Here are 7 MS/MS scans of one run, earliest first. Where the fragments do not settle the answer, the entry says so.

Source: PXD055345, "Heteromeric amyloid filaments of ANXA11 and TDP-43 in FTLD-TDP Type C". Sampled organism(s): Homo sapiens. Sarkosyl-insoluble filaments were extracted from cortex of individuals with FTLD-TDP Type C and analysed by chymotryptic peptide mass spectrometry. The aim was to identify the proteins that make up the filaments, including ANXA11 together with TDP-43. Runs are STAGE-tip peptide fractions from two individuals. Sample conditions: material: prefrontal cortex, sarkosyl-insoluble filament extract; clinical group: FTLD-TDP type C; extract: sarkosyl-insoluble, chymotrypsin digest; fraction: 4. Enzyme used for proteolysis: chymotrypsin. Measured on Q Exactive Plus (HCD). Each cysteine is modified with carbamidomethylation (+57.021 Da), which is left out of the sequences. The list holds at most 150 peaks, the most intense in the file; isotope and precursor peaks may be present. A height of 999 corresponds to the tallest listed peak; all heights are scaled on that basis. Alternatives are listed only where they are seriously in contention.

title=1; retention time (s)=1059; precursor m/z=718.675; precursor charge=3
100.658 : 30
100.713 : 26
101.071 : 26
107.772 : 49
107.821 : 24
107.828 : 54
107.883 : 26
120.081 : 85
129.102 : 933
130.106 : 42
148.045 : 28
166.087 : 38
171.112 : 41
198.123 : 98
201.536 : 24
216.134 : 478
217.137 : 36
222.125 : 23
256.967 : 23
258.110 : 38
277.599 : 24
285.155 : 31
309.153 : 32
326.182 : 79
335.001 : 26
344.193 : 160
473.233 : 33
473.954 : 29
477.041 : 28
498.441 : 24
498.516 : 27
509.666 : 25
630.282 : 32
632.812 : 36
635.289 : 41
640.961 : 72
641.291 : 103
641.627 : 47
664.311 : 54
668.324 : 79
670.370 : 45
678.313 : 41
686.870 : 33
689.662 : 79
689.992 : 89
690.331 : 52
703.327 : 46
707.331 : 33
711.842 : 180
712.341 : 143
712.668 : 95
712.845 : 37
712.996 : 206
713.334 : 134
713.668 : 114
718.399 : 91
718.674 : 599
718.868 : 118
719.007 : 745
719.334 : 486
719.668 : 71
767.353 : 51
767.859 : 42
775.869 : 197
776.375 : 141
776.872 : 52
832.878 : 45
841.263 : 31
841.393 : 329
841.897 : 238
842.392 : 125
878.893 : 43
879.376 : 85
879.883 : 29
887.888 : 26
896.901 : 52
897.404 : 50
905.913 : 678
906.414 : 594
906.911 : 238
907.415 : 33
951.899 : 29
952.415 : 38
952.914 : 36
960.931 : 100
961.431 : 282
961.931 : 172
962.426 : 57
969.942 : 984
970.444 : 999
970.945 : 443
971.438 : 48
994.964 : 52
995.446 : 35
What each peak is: 101.071 -> imm Q, 120.081 -> imm F, 166.087 -> y1+, 198.123 -> b2-H2O+, 216.134 -> b2+, 217.137 -> b2+ isotope, 258.110 -> QE internal, 326.182 -> b3-H2O+, 344.193 -> b3+, 473.233 -> b4+, 632.812 -> y13++, 668.324 -> y14++, 689.662 -> y20+++, 689.992 -> y20+++ isotope, 690.331 -> y20+++ 2nd isotope, 703.327 -> y15-NH3++, 711.842 -> y15++, 712.341 -> y15++ isotope, 712.845 -> y15++ 2nd isotope, 712.996 -> p-NH3+++, 713.334 -> p-NH3+++ isotope, 713.668 -> p-NH3+++ 2nd isotope, 718.674 -> p+++, 719.007 -> p+++ isotope, 767.353 -> y16-NH3++, 767.859 -> y16-NH3++ isotope, 775.869 -> y16++, 776.375 -> y16++ isotope, 776.872 -> y16++ 2nd isotope, 832.878 -> y17-NH3++, 841.393 -> y17++, 841.897 -> y17++ isotope, 842.392 -> y17++ 2nd isotope, 896.901 -> y18-H2O++, 897.404 -> y18-H2O++ isotope, 905.913 -> y18++, 906.414 -> y18++ isotope, 906.911 -> y18++ 2nd isotope, 907.415 -> y18++ 3rd isotope, 960.931 -> y19-H2O++, 961.431 -> y19-NH3++, 961.931 -> y19-NH3++ isotope, 962.426 -> y19-NH3++ 2nd isotope, 969.942 -> y19++, 970.444 -> y19++ isotope, 970.945 -> y19++ 2nd isotope, 971.438 -> y19++ 3rd isotope, 994.964 -> b20++
Possible peptides:
#1 SKQEMQSAGSQRGR[+28.0313]GGGSGNF - 20%
#2 SKQEMQSAGSQR[+28.0313]GRGGGSGNF - 20%
Localization is not certain.

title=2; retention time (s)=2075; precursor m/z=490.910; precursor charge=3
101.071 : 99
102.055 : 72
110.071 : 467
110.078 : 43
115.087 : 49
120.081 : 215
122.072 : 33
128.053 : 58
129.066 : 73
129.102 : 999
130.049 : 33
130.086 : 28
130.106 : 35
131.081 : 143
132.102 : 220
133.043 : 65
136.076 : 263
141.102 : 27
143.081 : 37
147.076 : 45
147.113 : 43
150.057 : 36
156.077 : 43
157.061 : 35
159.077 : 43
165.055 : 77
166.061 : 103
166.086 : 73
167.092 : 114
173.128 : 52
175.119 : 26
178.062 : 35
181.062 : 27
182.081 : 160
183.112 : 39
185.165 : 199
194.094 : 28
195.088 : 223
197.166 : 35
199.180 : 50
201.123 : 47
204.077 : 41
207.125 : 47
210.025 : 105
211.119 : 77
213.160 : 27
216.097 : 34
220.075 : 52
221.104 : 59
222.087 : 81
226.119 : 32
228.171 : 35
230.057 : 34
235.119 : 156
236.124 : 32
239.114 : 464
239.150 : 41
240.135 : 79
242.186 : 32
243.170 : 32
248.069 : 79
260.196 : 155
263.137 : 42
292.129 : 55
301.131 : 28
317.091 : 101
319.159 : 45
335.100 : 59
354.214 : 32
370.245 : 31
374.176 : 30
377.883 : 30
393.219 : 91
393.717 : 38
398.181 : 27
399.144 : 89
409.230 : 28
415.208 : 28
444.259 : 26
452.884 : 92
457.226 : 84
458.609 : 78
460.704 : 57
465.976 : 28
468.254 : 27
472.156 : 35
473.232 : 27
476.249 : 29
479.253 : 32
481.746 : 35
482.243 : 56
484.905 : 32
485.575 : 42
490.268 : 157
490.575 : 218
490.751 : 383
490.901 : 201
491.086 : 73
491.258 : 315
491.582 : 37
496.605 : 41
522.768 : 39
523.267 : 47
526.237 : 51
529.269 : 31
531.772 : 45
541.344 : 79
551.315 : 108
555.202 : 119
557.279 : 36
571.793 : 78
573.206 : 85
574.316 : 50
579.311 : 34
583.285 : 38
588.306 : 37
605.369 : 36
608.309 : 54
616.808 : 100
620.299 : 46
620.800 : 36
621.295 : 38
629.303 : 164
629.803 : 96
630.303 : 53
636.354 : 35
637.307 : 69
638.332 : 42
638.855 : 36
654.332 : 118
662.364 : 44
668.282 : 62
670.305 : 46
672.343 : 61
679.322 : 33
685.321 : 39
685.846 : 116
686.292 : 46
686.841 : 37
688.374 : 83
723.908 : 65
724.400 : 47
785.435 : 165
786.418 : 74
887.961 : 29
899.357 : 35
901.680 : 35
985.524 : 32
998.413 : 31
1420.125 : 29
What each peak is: 101.071 -> imm Q, 110.071 -> imm H, 132.102 -> y1+, 133.043 -> imm C(cam), 136.076 -> imm Y, 211.119 -> a2+, 221.104 -> b2-H2O+, 239.114 -> b2+, 242.186 -> y2-H2O+, 243.170 -> y2-NH3+, 260.196 -> y2+, 317.091 -> CSS-H2O internal, 335.100 -> CSS internal, 370.245 -> y3-H2O+, 393.219 -> y6++, 393.717 -> y6++ isotope, 398.181 -> PHY internal, 399.144 -> b3+, 457.226 -> y11+++, 460.704 -> b8++, 472.156 -> HCSS internal, 484.905 -> p-H2O+++, 526.237 -> PHYQ internal, 551.315 -> y4+, 555.202 -> b5-H2O+, 557.279 -> HYQK internal, 573.206 -> b5+, 616.808 -> y10++, 654.332 -> PHYQK internal, 668.282 -> b6-H2O+, 670.305 -> b11++, 686.292 -> b6+, 688.374 -> y5+, 785.435 -> y6+
Possible peptides:
#1 THCSSLPHYQKL - 99%
Calculated mass: 1469.7085 Da
Bonds covered: 9 of 11
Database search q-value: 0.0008

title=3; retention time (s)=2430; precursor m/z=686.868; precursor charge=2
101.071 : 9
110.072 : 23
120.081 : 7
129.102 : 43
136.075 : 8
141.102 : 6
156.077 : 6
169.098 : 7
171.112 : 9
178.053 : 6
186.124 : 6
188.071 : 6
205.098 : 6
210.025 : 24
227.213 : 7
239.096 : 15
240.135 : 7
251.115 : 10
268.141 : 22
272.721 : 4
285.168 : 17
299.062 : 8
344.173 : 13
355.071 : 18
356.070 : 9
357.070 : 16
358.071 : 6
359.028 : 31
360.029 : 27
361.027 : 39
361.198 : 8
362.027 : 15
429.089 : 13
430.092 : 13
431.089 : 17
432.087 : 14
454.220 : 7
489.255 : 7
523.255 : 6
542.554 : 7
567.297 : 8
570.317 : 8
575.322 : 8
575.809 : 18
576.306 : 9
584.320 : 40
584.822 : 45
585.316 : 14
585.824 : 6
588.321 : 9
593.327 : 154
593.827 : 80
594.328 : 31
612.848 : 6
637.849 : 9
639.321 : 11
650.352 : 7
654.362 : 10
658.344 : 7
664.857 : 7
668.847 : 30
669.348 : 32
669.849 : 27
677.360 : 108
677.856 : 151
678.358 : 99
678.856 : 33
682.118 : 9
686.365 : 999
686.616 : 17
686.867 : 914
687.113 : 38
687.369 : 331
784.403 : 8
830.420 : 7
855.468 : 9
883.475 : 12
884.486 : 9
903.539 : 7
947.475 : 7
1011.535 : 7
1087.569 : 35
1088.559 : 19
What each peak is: 101.071 -> a1+, 205.098 -> y1+, 268.141 -> b2-NH3+, 285.168 -> b2+, 344.173 -> y2-NH3+, 361.198 -> y2+, 489.255 -> y3+, 570.317 -> y4-H2O+, 575.322 -> b10-H2O++, 575.809 -> b10-NH3++, 576.306 -> b10-NH3++ isotope, 584.320 -> b10++, 584.822 -> b10++ isotope, 588.321 -> y4+, 639.321 -> b6-NH3+, 677.360 -> p-H2O++, 677.856 -> p-NH3++, 678.358 -> p-NH3++ isotope, 678.856 -> p-NH3++ 2nd isotope, 686.365 -> p++, 686.867 -> p++ isotope, 687.369 -> p++ 2nd isotope, 784.403 -> b7+, 830.420 -> y6+, 883.475 -> b8+, 884.486 -> b8+ isotope, 1011.535 -> b9+, 1087.569 -> y9+
Possible peptides:
#1 QRGSLNQVQRW with an M+1 precursor - 99%
Calculated mass: 1370.7167 Da
Bonds covered: 6 of 10
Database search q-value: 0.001

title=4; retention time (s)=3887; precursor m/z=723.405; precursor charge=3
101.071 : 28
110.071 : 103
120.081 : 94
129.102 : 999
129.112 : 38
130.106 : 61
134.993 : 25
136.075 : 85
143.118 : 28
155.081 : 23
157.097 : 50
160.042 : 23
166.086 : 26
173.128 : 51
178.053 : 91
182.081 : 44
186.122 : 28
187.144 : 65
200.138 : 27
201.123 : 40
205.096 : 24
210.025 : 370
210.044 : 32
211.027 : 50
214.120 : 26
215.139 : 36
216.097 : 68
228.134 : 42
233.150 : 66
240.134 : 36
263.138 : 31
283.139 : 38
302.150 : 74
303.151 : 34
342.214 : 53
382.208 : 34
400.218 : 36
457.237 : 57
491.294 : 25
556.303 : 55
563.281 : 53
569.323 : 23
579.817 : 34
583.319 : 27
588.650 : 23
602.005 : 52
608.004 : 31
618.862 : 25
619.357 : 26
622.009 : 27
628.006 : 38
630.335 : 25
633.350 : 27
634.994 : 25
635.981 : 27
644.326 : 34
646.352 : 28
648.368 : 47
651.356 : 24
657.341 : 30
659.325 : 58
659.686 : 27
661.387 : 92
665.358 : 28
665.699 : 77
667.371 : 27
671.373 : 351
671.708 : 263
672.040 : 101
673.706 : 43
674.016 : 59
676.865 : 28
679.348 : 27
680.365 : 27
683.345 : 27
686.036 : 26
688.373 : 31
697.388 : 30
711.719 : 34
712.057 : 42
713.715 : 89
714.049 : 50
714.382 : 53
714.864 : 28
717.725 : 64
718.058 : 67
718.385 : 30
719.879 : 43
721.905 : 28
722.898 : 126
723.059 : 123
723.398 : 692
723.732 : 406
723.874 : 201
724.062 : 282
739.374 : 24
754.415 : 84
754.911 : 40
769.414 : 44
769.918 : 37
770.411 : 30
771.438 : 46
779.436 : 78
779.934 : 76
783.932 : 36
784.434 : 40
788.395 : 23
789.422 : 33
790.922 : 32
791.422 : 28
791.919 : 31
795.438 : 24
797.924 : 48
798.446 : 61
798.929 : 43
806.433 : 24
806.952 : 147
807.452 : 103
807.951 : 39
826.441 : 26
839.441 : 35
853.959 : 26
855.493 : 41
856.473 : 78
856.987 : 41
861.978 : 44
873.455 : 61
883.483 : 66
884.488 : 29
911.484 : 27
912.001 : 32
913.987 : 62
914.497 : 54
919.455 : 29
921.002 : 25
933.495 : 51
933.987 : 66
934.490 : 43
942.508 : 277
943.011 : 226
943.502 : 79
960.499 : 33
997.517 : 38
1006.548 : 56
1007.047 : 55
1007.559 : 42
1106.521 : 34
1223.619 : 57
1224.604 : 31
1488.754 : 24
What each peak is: 129.102 -> a2+, 129.112 -> imm R, 130.106 -> a2+ isotope, 157.097 -> b2+, 186.122 -> KG internal, 200.138 -> IN-CO internal, 214.120 -> VN internal, 215.139 -> y2-H2O+, 216.097 -> NT internal, 228.134 -> IN internal, 233.150 -> y2+, 342.214 -> b4+, 400.218 -> VKGD internal, 457.237 -> b5+, 491.294 -> b10++, 556.303 -> b6+, 648.368 -> b13++, 661.387 -> y6+, 671.373 -> y19+++, 671.708 -> y19+++ isotope, 672.040 -> y19+++ 2nd isotope, 688.373 -> b14-NH3++, 717.725 -> p-NH3+++, 718.058 -> p-NH3+++ isotope, 723.398 -> p+++, 723.732 -> p+++ isotope, 724.062 -> p+++ 2nd isotope, 754.415 -> b15++, 754.911 -> b15++ isotope, 771.438 -> y14++, 789.422 -> b16-NH3++, 797.924 -> b16++, 798.446 -> y15-NH3++, 806.952 -> y15++, 807.452 -> y15++ isotope, 807.951 -> y15++ 2nd isotope, 856.473 -> y16++, 861.978 -> b17++, 873.455 -> y8+, 913.987 -> y17++, 933.495 -> y18-H2O++, 933.987 -> y18-NH3++, 934.490 -> y18-NH3++ isotope, 942.508 -> y18++, 943.011 -> y18++ isotope, 960.499 -> y9+, 1006.548 -> y19++, 1007.047 -> y19++ isotope
Possible peptides:
#1 GVKGDVAVVRINSPN[+0.9840]SKVNTL - 90%
Calculated mass: 2167.1961 Da
Bonds covered: 13 of 20
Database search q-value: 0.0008

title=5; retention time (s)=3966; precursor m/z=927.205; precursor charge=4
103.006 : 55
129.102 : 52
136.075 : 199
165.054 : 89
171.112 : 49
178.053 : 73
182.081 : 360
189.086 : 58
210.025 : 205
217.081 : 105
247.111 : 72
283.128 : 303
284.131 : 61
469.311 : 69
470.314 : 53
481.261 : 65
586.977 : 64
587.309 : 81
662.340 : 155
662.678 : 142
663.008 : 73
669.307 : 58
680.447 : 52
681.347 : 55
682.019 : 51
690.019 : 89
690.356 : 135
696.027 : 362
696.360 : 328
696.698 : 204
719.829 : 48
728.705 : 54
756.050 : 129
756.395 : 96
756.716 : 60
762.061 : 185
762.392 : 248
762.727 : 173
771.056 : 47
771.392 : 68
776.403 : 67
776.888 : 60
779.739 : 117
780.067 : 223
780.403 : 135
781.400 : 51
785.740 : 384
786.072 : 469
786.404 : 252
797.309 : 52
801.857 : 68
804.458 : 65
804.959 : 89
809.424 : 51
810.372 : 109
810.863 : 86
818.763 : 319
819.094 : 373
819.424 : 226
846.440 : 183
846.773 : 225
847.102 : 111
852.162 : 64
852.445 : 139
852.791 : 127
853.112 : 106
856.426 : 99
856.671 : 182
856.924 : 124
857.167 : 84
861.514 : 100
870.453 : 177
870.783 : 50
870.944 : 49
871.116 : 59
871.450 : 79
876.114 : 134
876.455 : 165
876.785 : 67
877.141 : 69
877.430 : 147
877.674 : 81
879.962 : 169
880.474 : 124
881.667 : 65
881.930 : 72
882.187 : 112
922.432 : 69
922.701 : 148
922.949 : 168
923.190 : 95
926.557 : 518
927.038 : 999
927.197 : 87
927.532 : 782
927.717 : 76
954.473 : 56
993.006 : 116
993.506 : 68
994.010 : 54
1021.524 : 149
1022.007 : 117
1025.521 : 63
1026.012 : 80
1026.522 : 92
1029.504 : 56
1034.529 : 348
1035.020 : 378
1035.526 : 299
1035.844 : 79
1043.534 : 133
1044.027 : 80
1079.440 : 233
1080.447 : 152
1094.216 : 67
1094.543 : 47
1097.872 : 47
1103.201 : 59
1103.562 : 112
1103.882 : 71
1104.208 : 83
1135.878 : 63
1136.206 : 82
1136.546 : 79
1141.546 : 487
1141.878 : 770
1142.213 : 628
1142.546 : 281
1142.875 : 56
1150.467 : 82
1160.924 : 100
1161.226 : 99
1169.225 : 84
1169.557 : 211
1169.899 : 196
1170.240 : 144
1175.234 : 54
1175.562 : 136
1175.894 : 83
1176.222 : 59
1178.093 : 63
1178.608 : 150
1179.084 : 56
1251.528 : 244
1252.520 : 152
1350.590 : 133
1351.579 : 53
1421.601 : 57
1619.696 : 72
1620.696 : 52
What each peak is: 136.075 -> imm Y, 171.112 -> AV internal, 182.081 -> y1+, 189.086 -> SE-CO internal, 217.081 -> SE internal, 283.128 -> y2+, 284.131 -> y2+ isotope, 481.261 -> b7++, 586.977 -> b15+++, 587.309 -> b15+++ isotope, 662.340 -> b17+++, 662.678 -> b17+++ isotope, 663.008 -> b17+++ 2nd isotope, 696.027 -> b18+++, 696.360 -> b18+++ isotope, 696.698 -> b18+++ 2nd isotope, 762.061 -> b20+++, 762.392 -> b20+++ isotope, 762.727 -> b20+++ 2nd isotope, 785.740 -> b21+++, 786.072 -> b21+++ isotope, 786.404 -> b21+++ 2nd isotope, 810.372 -> y15++, 818.763 -> b22+++, 819.094 -> b22+++ isotope, 819.424 -> b22+++ 2nd isotope, 852.445 -> b23+++, 870.944 -> b15-H2O++, 871.450 -> b15-H2O++ isotope, 876.114 -> b24+++, 876.455 -> b24+++ isotope, 876.785 -> b24+++ 2nd isotope, 879.962 -> b15++, 922.432 -> p-H2O++++, 922.701 -> p-NH3++++, 922.949 -> p-NH3++++ isotope, 993.006 -> b17++, 993.506 -> b17++ isotope, 994.010 -> b17++ 2nd isotope, 1034.529 -> b18-H2O++, 1043.534 -> b18++, 1044.027 -> b18++ isotope, 1079.440 -> y9+, 1080.447 -> y9+ isotope, 1103.201 -> b30+++, 1141.546 -> b31+++, 1141.878 -> b31+++ isotope, 1142.213 -> b31+++ 2nd isotope, 1142.546 -> b31+++ 3rd isotope, 1150.467 -> y10+, 1175.234 -> b32+++, 1175.562 -> b32+++ isotope, 1175.894 -> b32+++ 2nd isotope, 1176.222 -> b32+++ 3rd isotope, 1178.093 -> b21++, 1251.528 -> y11+, 1350.590 -> y12+, 1421.601 -> y13+, 1619.696 -> y15+, 1620.696 -> y15+ isotope
Possible peptides:
#1 KIYRERDSERAPASVPETPTAVTAPHSSSWDTY with an M+1 precursor - 90%
Calculated mass: 3703.7867 Da
Bonds covered: 12 of 32
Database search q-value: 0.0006

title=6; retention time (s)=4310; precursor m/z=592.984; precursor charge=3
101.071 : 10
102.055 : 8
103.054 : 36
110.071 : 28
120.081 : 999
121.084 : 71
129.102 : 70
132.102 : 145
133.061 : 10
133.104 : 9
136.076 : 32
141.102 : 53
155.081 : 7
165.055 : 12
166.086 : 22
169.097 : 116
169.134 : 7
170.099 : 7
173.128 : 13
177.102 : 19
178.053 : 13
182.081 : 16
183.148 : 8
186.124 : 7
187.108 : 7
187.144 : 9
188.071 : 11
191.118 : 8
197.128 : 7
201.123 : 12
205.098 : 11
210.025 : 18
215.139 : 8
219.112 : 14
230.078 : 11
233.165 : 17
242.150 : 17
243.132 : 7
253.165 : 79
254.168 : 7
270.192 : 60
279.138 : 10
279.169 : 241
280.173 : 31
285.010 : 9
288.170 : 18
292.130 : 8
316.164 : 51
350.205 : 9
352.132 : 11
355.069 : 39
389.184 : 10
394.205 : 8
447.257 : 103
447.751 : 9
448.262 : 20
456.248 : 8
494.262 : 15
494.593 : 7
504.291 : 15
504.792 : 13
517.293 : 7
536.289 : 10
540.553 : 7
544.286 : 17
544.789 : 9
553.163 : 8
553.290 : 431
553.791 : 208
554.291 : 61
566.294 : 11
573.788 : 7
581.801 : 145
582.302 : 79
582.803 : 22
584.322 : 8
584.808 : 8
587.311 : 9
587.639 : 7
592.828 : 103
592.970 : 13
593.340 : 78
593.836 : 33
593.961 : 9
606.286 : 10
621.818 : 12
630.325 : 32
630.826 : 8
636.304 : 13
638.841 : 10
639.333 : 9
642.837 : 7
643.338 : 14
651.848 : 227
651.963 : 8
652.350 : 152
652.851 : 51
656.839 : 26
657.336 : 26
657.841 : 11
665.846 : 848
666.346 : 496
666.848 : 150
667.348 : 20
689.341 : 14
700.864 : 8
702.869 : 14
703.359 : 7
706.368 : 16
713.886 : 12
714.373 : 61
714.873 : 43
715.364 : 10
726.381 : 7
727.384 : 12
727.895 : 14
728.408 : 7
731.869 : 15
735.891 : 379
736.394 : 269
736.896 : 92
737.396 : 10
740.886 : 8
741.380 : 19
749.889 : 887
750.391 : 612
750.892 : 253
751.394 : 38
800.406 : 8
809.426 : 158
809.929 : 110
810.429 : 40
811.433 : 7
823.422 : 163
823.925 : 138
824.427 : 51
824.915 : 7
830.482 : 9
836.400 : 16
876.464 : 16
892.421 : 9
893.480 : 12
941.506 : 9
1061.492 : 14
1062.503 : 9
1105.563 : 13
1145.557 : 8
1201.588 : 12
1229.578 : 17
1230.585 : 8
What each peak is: 102.055 -> imm E, 120.081 -> imm F, 121.084 -> imm F isotope, 132.102 -> y1+, 133.104 -> y1+ isotope, 141.102 -> PA-CO internal, 155.081 -> PG internal, 169.097 -> PA internal, 170.099 -> PA internal isotope, 191.118 -> AF-CO internal, 219.112 -> AF internal, 253.165 -> b2-NH3+, 254.168 -> b2-NH3+ isotope, 270.192 -> b2+, 279.169 -> y2+, 280.173 -> y2+ isotope, 316.164 -> PAF internal, 350.205 -> y3+, 447.257 -> y4+, 448.262 -> y4+ isotope, 544.286 -> b10-H2O++, 544.789 -> b10-H2O++ isotope, 553.290 -> b10++, 553.791 -> b10++ isotope, 554.291 -> b10++ 2nd isotope, 581.801 -> b11++, 582.302 -> b11++ isotope, 582.803 -> b11++ 2nd isotope, 587.311 -> p-NH3+++, 621.818 -> b12-NH3++, 630.325 -> b12++, 630.826 -> b12++ isotope, 656.839 -> b13-H2O++, 657.336 -> b13-H2O++ isotope, 657.841 -> b13-H2O++ 2nd isotope, 665.846 -> b13++, 666.346 -> b13++ isotope, 666.848 -> b13++ 2nd isotope, 667.348 -> b13++ 3rd isotope, 714.373 -> b14++, 714.873 -> b14++ isotope, 740.886 -> b15-H2O++, 741.380 -> b15-NH3++, 749.889 -> b15++, 750.391 -> b15++ isotope, 750.892 -> b15++ 2nd isotope, 751.394 -> b15++ 3rd isotope, 823.422 -> b16++, 823.925 -> b16++ isotope, 824.427 -> b16++ 2nd isotope, 876.464 -> b8-NH3+, 1105.563 -> b10+, 1145.557 -> b11-NH3+
Possible peptides:
#1 LRPGRSPEPDGPAPAFL - 99%
Calculated mass: 1775.9319 Da
Bonds covered: 8 of 16
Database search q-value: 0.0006

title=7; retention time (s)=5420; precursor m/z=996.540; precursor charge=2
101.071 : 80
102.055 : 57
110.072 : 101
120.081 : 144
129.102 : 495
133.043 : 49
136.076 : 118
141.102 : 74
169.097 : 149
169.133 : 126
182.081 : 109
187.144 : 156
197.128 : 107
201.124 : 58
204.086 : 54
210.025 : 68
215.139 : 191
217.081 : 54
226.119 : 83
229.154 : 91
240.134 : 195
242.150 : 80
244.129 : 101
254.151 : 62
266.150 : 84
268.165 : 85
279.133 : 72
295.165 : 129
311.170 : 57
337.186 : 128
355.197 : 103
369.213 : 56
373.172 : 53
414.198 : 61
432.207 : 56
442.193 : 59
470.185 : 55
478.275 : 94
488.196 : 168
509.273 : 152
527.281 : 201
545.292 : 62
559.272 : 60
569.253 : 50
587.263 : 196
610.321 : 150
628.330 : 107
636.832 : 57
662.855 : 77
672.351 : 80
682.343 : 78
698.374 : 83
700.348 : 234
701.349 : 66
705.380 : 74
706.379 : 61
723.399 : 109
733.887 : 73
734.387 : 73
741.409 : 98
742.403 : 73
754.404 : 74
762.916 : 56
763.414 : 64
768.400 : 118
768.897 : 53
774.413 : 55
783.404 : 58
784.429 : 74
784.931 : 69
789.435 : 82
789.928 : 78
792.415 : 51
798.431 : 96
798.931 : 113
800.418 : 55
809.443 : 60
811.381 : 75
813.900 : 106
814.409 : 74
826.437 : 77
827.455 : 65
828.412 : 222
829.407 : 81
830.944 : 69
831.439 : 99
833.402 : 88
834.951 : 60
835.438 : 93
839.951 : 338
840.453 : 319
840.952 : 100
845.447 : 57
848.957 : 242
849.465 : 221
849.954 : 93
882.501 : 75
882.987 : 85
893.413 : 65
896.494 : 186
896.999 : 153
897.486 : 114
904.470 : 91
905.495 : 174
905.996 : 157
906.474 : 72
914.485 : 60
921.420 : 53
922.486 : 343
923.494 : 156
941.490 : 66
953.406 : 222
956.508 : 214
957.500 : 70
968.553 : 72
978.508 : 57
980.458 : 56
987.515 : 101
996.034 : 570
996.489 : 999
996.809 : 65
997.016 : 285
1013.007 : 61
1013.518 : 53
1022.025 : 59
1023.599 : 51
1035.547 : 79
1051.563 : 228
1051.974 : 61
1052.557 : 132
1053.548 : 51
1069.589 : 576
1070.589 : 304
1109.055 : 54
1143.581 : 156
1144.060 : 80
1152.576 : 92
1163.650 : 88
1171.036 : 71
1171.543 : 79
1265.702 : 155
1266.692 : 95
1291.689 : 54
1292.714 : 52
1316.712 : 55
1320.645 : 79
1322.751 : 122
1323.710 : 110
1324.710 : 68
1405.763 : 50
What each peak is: 101.071 -> imm Q, 102.055 -> imm E, 136.076 -> imm Y, 182.081 -> y1+, 226.119 -> b2-H2O+, 244.129 -> b2+, 254.151 -> PVG internal, 295.165 -> y2+, 355.197 -> PVGT internal, 373.172 -> b3+, 470.185 -> b4-H2O+, 488.196 -> b4+, 527.281 -> PVGTTA internal, 559.272 -> a5+, 569.253 -> b5-H2O+, 587.263 -> b5+, 672.351 -> a6+, 682.343 -> b6-H2O+, 700.348 -> b6+, 701.349 -> b6+ isotope, 754.404 -> b14-NH3++, 762.916 -> b14++, 763.414 -> b14++ isotope, 789.435 -> b15-H2O++, 798.431 -> b15++, 798.931 -> b15++ isotope, 800.418 -> a7+, 811.381 -> b7-NH3+, 828.412 -> b7+, 839.951 -> b16-H2O++, 840.453 -> b16-H2O++ isotope, 840.952 -> b16-H2O++ 2nd isotope, 848.957 -> b16++, 849.465 -> b16++ isotope, 896.494 -> b17-H2O++, 896.999 -> b17-H2O++ isotope, 904.470 -> y9-H2O+, 905.495 -> b17++, 905.996 -> b17++ isotope, 922.486 -> y9+, 923.494 -> y9+ isotope, 956.508 -> b8+, 987.515 -> p-NH3++, 996.034 -> p++, 1051.563 -> b9-H2O+, 1069.589 -> b9+, 1070.589 -> b9+ isotope, 1163.650 -> y11+, 1265.702 -> b11+, 1322.751 -> b12+, 1405.763 -> b13-H2O+
Possible peptides:
#1 KDEDVLQKLPVGTTATLY with an M+1 precursor - 99%
Calculated mass: 1990.0623 Da
Bonds covered: 14 of 17
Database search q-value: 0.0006